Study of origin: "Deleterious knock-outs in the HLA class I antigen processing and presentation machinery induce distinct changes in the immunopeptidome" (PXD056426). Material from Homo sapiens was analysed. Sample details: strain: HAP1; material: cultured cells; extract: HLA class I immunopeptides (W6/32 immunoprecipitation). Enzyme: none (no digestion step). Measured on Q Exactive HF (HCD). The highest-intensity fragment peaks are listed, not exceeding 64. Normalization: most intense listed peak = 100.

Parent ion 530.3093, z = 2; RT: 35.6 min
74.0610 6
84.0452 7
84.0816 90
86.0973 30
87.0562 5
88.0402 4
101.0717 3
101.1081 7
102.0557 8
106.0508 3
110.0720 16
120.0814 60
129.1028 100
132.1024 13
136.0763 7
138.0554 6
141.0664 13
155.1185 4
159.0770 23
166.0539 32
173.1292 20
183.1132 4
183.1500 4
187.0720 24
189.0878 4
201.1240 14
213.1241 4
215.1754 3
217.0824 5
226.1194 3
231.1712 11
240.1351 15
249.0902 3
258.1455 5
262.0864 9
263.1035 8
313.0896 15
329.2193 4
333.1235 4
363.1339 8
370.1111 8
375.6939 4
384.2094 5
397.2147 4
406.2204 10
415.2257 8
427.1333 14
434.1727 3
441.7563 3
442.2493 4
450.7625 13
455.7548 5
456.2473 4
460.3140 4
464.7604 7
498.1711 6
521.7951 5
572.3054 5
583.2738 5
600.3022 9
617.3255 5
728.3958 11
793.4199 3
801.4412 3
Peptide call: KEENVKTVL
Confidence: almost certain, 99%
Alternatives: none in contention
PTMs: none | Formula: C46H82N12O16 | Share of listed intensity explained: 36% | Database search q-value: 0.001 | Protein match: Carbamoyl-phosphate synthase [ammonia], mitochondrial (CPS1, P31327) | Residues: 453-461 | Taxon: Homo sapiens | Residues the ladder does not order: K1-E2, E3-V5
Ion assignments:
84.0816,imm K-NH3
86.0973,imm L/I
240.1351,b2-H2O
132.1024,y1
728.3958,b6
231.1712,y2
406.2204,b7-H2O++
600.3022,b5
415.2257,b7++
102.0557,imm E
84.0452,imm E-H2O
101.1081,a1
464.7604,b8++
74.0610,imm T
87.0562,imm N
583.2738,b5-NH3
572.3054,a5
455.7548,b8-H2O++
521.7951,parent-NH3++
258.1455,b2
456.2473,b8-NH3++
460.3140,y4